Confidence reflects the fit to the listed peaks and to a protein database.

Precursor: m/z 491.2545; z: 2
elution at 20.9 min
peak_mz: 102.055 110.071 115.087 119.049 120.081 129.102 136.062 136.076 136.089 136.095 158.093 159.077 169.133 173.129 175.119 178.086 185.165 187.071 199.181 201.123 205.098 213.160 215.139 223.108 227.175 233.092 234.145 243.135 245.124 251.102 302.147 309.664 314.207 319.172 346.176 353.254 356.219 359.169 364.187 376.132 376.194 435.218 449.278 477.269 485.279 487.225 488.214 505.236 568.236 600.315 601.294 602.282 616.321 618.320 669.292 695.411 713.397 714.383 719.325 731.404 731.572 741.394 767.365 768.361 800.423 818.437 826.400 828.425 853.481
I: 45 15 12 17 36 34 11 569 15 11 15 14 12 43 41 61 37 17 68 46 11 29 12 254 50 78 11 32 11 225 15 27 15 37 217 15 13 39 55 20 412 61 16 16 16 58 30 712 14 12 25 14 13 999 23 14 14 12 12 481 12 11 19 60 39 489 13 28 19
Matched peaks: {"y6": 618.32, "y5": 505.24, "immonium Y": 136.08, "y8": 818.44, "y7": 731.40, "y4": 376.19, "a2": 223.11, "b2": 251.10, "b3-H2O": 346.18, "b2-H2O": 233.09, "internal-IL-CO": 199.18, "y5-H2O": 487.23, "b3": 364.19, "internal-IL": 227.18, "internal-SI": 201.12, "immonium E": 102.06, "internal-SI-CO": 173.13, "y1": 175.12, "y4-NH3": 359.17, "y8-H2O": 800.42, "y3": 319.17, "internal-LE": 243.14, "y5-NH3": 488.21, "y6²⁺": 309.66, "y6-NH3": 601.29, "internal-EG": 187.07, "a4": 449.28, "b4": 477.27, "y3-NH3": 302.15, "internal-SIL": 314.21, "y1-NH3": 158.09, "internal-EG-CO": 159.08, "y7-H2O": 713.40, "internal-ILE": 356.22, "y7-NH3": 714.38, "y6-H2O": 600.32, "internal-LE-CO": 215.14, "y2-NH3": 245.12}
Hits:
1. YSILEGGSR - secure
Error: +1.8 ppm | Share of listed intensity explained: 89% | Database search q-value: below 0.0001 | Source protein: Sulfatase (Amuc_0121, B2ULS2) | Neutral mass: 980.494 Da

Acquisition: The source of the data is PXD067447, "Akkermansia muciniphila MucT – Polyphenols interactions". The sample was taken from Akkermansia muciniphila ATCC BAA-835. Conditions of this sample: strain: MucT (ATCC BAA-835); material: cells; medium: basal medium; treatment: vehicle control; time: 21 h. Proteins were digested with trypsin. The measurements used Orbitrap Exploris 480 as the mass spectrometer and HCD for fragmentation.